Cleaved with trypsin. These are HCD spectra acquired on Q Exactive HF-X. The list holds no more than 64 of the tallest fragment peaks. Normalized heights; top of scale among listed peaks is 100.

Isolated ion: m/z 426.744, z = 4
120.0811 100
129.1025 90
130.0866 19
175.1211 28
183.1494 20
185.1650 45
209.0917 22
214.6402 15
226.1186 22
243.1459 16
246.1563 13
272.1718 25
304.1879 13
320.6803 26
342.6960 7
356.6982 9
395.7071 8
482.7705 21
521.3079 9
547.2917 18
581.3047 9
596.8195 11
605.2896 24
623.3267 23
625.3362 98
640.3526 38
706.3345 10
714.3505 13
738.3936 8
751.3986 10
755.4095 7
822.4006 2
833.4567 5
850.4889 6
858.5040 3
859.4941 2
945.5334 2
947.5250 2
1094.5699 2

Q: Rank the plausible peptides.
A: VLNKGVENPLPDRPR
Probability correct: 99%

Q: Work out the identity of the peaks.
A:
ion	m/z
y1	175.12
a2	185.17
y3++	214.64
int(NK)	243.15
y2	272.17
y5++	320.68
y8++	482.77
y9++	547.29
y10++	596.82
y5-NH3	623.33
y11++	625.34
y5	640.35
y7-NH3	833.46
y7	850.49

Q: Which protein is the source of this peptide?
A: Serine/threonine-protein kinase PLK1 (Plk1, Q07832), residues 342 to 356.

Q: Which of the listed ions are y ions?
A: y1, y2, y3, y5, y7, y8, y9, y10 and y11.